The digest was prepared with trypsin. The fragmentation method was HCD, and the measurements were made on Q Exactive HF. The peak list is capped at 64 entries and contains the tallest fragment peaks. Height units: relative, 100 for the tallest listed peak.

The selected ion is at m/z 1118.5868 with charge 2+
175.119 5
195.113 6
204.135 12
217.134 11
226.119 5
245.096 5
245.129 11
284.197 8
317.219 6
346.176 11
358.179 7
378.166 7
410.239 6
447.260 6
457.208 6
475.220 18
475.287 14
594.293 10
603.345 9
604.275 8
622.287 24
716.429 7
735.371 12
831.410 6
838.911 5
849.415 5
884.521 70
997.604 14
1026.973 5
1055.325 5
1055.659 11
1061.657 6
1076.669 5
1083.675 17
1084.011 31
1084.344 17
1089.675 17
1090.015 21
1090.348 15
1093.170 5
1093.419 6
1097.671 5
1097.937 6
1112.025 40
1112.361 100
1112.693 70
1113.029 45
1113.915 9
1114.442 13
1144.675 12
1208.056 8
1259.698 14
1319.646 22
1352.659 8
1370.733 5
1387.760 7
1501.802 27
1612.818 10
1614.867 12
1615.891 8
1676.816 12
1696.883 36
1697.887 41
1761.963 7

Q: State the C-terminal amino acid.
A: Lysine (K)

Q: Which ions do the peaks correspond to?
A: {"y2 +GK": 204.135, "y3 +L": 317.219, "y5 +SA": 475.287, "y6 +Q": 603.345, "y7 +L": 716.429, "y9 +PA": 884.521, "y10 +L": 997.604, "y11 +F": 1144.675, "y12 +D": 1259.698, "y13 +Q": 1387.760, "y14 +N": 1501.802, "y16 +FI": 1761.963, "b2 +PF": 245.129, "b3 +T": 346.176, "b4 +E": 475.220, "b5 +F": 622.287, "b6 +I": 735.371, "b7 +N": 849.415, "b11": 1352.659, "y13-NH3": 1370.733, "b4-H2O": 457.208, "b5-H2O": 604.275, "b7-H2O": 831.410, "a2": 217.134, "a5": 594.293, "int FTE": 378.166, "int PALQ": 410.239}

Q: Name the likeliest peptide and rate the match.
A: PFTEFINQDFLPALQSALGK (confidence 99%)

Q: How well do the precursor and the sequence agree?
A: Theoretical m/z = 1118.5861, thus error = +0.7 ppm.

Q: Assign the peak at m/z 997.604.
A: The peak at m/z 997.604 comes from y10, that is, the last 10 residues (LPALQSALGK), charge 1+.

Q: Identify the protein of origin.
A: Sll0272 protein (sll0272, P74394), residues 37 to 56.